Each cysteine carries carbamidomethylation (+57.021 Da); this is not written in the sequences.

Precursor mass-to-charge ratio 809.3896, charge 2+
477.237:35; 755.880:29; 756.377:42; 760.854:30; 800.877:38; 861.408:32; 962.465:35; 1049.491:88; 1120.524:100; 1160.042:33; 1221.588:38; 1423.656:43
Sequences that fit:
1. PPTTTASTGQQAGTSGR [99%]
Mods: none
Calculated monoisotopic mass: 1616.7754 Da
Precursor mass error: -6.7 ppm
Share of listed intensity explained: 81%
Measured neutral mass: 1616.765 Da
Annotated peaks:
477.237:35 y5+; 755.880:29 ?; 756.377:42 ?; 760.854:30 y16++; 800.877:38 parent-NH3++; 861.408:32 y9+; 962.465:35 y10+; 1049.491:88 y11+; 1120.524:100 y12+; 1160.042:33 ?; 1221.588:38 y13+; 1423.656:43 y15+

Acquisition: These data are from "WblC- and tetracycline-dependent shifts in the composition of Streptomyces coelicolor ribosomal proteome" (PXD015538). Species: Streptomyces coelicolor A3(2). Digest: trypsin. Which instrument and fragmentation? Q Exactive and HCD.